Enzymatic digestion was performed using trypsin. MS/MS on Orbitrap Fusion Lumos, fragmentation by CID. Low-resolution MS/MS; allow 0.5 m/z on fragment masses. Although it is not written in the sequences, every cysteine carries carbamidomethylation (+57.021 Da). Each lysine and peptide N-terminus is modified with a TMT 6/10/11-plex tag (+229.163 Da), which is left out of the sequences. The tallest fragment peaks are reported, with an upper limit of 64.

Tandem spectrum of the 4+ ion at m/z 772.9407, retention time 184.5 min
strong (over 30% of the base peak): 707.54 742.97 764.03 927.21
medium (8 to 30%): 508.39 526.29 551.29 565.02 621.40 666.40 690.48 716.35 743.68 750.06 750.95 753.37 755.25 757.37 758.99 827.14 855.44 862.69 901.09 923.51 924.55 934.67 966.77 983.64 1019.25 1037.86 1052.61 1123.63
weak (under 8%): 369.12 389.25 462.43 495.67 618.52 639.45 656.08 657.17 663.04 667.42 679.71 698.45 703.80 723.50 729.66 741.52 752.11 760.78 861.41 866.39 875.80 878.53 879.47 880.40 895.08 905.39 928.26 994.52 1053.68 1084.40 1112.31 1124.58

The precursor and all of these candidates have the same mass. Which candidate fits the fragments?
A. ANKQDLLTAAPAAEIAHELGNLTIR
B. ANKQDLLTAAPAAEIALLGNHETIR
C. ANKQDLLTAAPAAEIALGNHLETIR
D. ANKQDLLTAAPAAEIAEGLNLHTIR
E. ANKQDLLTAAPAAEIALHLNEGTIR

Candidate D: ANKQDLLTAAPAAEIAEGLNLHTIR. Matches (b and y ions) = 18 for A, 18 for B, 18 for C, 24 for D and 18 for E.

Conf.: 0.99
Assigned peaks:
y3+ 389.25
b5++ 508.39
y4+ 526.29
b6++ 565.02
y5-H2O+ or b7++ 621.40
y5+ 639.45
b9++ 707.54
b10++ 742.97
y6+ 753.37
b12++ 827.14
b13++ 862.69
b22+++ 901.09
y8+ 923.51
b14++ 927.21
b23+++ 934.67
b15++ 983.64
b16++ 1019.25
y20++ 1037.86
y9+ 1052.61
y9+ isotope 1053.68
b18++ 1112.31
y10+ 1123.63
y10+ isotope 1124.58